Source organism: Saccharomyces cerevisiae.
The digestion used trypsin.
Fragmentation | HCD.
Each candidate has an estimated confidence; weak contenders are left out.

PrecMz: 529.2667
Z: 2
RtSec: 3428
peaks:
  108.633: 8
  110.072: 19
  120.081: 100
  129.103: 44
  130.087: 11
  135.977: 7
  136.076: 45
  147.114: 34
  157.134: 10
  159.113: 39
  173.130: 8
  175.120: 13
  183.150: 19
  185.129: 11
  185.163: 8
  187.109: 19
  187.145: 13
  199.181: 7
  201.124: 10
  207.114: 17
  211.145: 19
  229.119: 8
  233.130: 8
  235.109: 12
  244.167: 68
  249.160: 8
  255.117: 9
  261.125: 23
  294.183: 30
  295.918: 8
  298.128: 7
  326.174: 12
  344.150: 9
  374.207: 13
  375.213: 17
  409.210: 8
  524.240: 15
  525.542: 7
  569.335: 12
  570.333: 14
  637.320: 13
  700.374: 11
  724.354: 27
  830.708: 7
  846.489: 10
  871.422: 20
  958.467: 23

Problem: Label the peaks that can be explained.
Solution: 120.081 [imm(F)], 129.103 [y1-H2O+], 159.113 [a2+], 147.114 [y1+], 294.183 [y2+], 724.354 [y6+], 958.467 [y8+], 871.422 [y7+], 187.109 [b2+], 524.240 [y4+], 637.320 [y5+], 130.087 [y1-NH3+], 409.210 [y3+]

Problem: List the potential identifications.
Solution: VSFSIDDFK 99%

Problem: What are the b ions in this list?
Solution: b2.